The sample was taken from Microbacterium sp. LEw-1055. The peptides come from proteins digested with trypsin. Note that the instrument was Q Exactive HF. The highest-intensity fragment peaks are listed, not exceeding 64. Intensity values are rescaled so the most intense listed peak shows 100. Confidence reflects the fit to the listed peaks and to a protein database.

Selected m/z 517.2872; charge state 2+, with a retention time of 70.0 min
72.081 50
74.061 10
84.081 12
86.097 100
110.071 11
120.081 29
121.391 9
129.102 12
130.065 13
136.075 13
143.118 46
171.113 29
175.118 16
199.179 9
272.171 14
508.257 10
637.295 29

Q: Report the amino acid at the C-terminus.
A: Arginine [R].

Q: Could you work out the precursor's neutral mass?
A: A neutral mass of 1032.560 Da follows from (m/z − 1.00728) × 2.

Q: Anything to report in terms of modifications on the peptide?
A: No modifications to list.

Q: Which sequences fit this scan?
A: AVLIEEFGR
Conf.: 98%

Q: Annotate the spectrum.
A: 175.118: y1 +R, 508.257: y4 +EFG, 637.295: y5 +E, 171.113: b2 +AV, 143.118: a2, 72.081: imm V, 86.097: imm L/I, 120.081: imm F

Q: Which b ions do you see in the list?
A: b2.

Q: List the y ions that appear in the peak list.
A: y1, y4 and y5.